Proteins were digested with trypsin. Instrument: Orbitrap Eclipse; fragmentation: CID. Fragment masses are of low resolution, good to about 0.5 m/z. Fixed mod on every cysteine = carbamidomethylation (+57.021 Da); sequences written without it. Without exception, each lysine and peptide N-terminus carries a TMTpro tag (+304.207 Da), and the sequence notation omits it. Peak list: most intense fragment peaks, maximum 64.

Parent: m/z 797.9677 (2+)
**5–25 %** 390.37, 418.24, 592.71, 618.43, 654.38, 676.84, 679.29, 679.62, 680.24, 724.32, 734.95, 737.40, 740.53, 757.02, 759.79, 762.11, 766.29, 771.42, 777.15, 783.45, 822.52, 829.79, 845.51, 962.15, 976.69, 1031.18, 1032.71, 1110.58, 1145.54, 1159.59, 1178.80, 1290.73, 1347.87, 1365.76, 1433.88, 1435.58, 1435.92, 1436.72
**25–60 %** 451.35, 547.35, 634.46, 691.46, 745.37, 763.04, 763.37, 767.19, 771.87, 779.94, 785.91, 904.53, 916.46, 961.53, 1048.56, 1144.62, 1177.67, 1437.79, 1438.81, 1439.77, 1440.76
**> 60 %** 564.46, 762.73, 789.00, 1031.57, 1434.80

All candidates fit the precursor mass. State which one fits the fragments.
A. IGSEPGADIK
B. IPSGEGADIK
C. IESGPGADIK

The answer is IESGPGADIK, option C.

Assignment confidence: secure, 99%
Peaks accounted for: 564.46 -> y2 | 1031.57 -> b8 | 789.00 -> precursor-H2O²⁺ | 1048.56 -> y8 | 1144.62 -> b9 | 1177.67 -> y9 | 634.46 -> b3 | 547.35 -> b2 | 691.46 -> b4 | 904.53 -> y6 | 451.35 -> y1 | 916.46 -> b7 | 961.53 -> y7 | 418.24 -> b1 | 390.37 -> a1 | 1145.54 -> b9 M+1 | 845.51 -> b6 | 1032.71 -> b8 M+1 | 1178.80 -> y9 M+1